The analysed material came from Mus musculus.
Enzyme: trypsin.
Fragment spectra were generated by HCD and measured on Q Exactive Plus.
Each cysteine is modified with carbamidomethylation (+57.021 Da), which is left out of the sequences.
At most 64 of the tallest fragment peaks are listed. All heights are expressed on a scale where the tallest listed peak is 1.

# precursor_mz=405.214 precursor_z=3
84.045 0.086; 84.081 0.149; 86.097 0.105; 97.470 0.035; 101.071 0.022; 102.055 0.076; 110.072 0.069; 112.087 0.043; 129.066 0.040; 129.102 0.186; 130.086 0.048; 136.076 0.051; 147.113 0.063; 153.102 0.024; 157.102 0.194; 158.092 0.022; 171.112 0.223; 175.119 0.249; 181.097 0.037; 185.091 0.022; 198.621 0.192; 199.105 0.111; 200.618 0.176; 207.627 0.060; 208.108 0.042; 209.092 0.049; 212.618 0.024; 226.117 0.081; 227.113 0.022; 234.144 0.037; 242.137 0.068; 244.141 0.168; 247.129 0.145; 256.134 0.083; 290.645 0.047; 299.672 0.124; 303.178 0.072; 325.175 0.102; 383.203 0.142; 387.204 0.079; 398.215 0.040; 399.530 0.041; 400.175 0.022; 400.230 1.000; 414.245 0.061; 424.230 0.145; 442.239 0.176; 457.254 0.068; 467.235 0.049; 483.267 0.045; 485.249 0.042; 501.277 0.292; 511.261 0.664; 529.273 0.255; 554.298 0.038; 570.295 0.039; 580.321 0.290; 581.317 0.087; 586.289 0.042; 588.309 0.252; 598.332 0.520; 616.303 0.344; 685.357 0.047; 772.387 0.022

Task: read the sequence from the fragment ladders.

The precursor ion at m/z 405.214 carries charge 3+, so its neutral mass is 1212.620 Da.

y series, read from the C-terminus, beginning at water plus a proton (19.018):
y1 175.119: +156.101 = R
y2 303.178: +128.059 = Q
y3 400.230: +97.052 = P
y4 501.277: +101.047 = T
y5 598.332: +97.055 = P
y6 685.357: +87.025 = S
y7 772.387: +87.030 = S
Remaining mass between the last y ion and MH+: 441.24 = a gap, not read here

b series read N-terminus first; origin at a proton (1.007):
b2 244.141: +243.134 = perhaps D + K, or R + S (order unknown)
b4 442.239: +198.098 = perhaps P + T (order unknown)
b5 529.273: +87.034 = S
b6 616.303: +87.030 = S

These singly charged ions give only part of the sequence: <243.134><198.098>SSPTPQR.

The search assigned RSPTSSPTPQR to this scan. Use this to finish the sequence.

The gap of 243.134 is RS, calculated 243.133.
The gap of 198.098 is PT, calculated 198.100.
The peptide's calculated mass is 1212.621 Da.

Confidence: almost certain
Interpreted peaks: immonium Q-17 at 84.045, immonium Q at 101.071, immonium R-17 at 112.087, y1-17 at 158.092, PT-28 internal at 171.112, y1 at 175.119, PT-18 internal at 181.097, SP internal at 185.091, PT internal at 199.105, y3^2+ at 200.618, b4-18^2+ at 212.618, PQ internal at 226.117, b2-17 at 227.113, y4-18^2+ at 242.137, b2 at 244.141, b5-18^2+ at 256.134, y5^2+ at 299.672, y2 at 303.178, y3-17 at 383.203, y3 at 400.230, a4 at 414.245, b4-18 at 424.230, b4 at 442.239, y4-18 at 483.267, y4 at 501.277, b5-18 at 511.261, b5 at 529.273, y5-18 at 580.321, a6 at 588.309, y5 at 598.332, b6 at 616.303, y6 at 685.357, y7 at 772.387